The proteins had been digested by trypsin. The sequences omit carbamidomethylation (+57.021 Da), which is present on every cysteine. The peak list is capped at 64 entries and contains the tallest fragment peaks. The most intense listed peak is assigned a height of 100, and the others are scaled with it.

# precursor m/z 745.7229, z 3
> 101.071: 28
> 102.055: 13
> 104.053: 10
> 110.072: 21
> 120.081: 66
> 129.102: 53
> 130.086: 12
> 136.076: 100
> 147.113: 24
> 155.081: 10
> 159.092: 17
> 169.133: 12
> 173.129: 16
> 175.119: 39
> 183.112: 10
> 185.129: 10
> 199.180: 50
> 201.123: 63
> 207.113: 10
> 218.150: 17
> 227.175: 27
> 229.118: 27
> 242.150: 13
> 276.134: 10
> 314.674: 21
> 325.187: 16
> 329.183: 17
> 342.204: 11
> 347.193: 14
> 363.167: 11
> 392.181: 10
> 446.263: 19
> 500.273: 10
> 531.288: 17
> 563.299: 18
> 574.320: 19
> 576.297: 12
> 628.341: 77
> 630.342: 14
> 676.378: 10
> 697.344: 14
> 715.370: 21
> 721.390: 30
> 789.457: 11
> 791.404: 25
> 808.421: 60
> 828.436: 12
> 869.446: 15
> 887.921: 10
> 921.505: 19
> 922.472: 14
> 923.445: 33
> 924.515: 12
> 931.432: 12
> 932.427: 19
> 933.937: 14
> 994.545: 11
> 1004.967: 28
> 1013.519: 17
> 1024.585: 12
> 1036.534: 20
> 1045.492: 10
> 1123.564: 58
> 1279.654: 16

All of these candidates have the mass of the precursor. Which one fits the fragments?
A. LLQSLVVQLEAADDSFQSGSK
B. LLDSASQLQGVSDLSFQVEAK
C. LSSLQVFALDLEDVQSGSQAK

Candidate B: LLDSASQLQGVSDLSFQVEAK.

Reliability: 0.99
Peak assignments: 101.071 is Q immonium | 102.055 is E immonium | 120.081 is F immonium | 129.102 is y1-H2O+ | 130.086 is y1-NH3+ | 147.113 is y1+ | 199.180 is a2+ | 201.123 is y2-NH3+ | 218.150 is y2+ | 227.175 is b2+ | 229.118 is int LD | 242.150 is int QL | 276.134 is int FQ | 329.183 is y3-H2O+ | 342.204 is b3+ | 347.193 is y3+ | 363.167 is int SFQ | 446.263 is y4+ | 500.273 is b5+ | 574.320 is y5+ | 697.344 is b7-H2O+ | 715.370 is b7+ | 721.390 is y6+ | 808.421 is y7+ | 921.505 is y8+ | 1013.519 is b10+ | 1036.534 is y9+ | 1123.564 is y10+ | 1279.654 is y12+